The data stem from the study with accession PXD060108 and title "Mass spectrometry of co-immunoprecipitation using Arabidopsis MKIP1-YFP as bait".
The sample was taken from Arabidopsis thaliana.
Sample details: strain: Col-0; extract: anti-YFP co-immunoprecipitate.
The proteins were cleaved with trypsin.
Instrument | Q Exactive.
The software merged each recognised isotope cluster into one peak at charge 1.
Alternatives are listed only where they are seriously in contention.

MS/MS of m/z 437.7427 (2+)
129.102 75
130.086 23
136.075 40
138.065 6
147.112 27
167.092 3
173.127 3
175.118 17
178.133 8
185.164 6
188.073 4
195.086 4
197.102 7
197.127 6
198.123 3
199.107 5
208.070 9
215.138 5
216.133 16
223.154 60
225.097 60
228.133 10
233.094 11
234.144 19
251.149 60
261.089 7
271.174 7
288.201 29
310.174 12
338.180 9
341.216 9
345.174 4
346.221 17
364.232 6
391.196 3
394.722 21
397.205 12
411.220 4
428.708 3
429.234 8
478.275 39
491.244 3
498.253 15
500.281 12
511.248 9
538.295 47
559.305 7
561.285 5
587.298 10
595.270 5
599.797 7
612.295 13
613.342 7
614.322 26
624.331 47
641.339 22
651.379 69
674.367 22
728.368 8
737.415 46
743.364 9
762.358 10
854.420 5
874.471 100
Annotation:
mz,ion
147.11,y1
234.14,y2
397.21,y3
511.25,y4
624.33,y5
737.42,y6
251.15,b2
364.23,b3
478.28,b4
641.34,b5
728.37,b6
129.10,y1-H2O
130.09,y1-NH3
216.13,y2-H2O
346.22,b3-H2O
223.15,a2
613.34,a5
874.47,precursor
341.22,LLN internal
391.20,LNY internal
136.08,imm. Y
Possible peptides:
1. HLLNYSK, probability 99%
Formula: C40H63N11O11 | Mass error: -0.0 ppm | Matched intensity: 55% | Bonds covered: 6 of 6 | Neutral mass: 873.471 Da | Order not shown by the fragments: none